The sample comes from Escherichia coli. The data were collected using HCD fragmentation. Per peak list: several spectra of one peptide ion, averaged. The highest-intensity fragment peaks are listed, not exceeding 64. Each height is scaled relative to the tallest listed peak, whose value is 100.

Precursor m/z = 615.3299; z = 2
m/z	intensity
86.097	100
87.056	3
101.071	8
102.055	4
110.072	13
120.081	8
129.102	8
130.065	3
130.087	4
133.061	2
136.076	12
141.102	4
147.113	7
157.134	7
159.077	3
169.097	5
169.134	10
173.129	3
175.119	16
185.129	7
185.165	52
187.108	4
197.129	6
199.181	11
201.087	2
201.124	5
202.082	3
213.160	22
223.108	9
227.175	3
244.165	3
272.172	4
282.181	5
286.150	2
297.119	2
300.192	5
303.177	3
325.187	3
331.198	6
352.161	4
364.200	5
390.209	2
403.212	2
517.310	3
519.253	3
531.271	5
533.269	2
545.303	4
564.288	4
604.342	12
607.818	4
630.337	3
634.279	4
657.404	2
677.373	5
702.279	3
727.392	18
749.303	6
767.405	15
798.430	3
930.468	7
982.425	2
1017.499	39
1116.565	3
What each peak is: 175.119 y1 +R, 303.177 y2 +Q, 517.310 y4 +TI, 604.342 y5 +S, 767.405 y6 +Y, 930.468 y7 +Y, 1017.499 y8 +S, 1116.565 y9 +V, 213.160 b2 +IV, 300.192 b3 +S, 286.150 y2-NH3, 282.181 b3-H2O, 185.165 a2, 169.097 int. VS-H2O, 187.108 int. VS, 86.097 imm. L/I, 101.071 imm. Q, 136.076 imm. Y
Hits: {"IVSYYSTIQR": "99%"}
Elemental formula: C56H88N14O17
Order taken from the database: T7-I8